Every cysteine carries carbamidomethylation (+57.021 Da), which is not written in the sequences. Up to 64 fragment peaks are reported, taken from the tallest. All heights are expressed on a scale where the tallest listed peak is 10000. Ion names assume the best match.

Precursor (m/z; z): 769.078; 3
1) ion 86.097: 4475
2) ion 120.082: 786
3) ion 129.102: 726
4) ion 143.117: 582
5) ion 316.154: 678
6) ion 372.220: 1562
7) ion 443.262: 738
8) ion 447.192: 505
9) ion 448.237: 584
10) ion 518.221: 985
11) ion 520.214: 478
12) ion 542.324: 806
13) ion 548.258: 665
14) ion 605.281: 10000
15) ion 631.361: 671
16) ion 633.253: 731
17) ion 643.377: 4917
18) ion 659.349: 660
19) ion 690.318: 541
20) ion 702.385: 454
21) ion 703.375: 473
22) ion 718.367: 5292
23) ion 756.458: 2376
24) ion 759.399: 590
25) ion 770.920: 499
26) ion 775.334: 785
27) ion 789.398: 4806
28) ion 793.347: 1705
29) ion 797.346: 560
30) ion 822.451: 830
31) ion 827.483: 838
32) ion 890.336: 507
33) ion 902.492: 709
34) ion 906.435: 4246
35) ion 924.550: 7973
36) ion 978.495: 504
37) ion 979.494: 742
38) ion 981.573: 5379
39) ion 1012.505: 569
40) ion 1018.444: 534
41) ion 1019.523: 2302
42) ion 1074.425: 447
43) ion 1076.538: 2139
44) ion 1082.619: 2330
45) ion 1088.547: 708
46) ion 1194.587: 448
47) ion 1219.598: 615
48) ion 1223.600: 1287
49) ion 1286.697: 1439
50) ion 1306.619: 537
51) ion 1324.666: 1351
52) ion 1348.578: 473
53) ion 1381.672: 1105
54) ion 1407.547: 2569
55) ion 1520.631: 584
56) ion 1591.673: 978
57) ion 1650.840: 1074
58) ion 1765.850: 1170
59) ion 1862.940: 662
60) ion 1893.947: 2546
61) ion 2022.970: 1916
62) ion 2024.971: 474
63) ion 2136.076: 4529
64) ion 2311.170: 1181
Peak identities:
- y4, 372.220
- y5, 443.262
- y6, 542.324
- y7, 643.377
- y8, 756.458
- y9, 827.483
- y10, 924.550
- y11, 981.573
- y12, 1082.619
- y14, 1286.697
- b7, 793.347
- b8, 906.435
- b9, 1019.523
- b10, 1076.538
- b11, 1223.600
- b12, 1324.666
- b13, 1381.672
- b18, 1862.940
- y1-H2O, 129.102
- b7-H2O, 775.334
- b12-H2O, 1306.619
- immonium L/I, 86.097
- immonium F, 120.082
Best hit: KDSQGNYIIGFTGPALTVAPGAK
Confidence: confident, 99%
Close rivals: -
Calculated monoisotopic mass: 2304.2114 Da
Bond coverage: 13 of 22
Measured neutral mass: 2304.212 Da

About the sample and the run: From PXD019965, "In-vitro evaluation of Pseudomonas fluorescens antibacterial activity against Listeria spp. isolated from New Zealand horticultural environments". Taxonomy: Pseudomonas fluorescens. Experimental condition: material: cells; medium: BHI broth; time: 24 h growth; extract: whole-cell lysate, tryptic digest. The digest was prepared with trypsin. MS/MS acquired on TripleTOF 6600.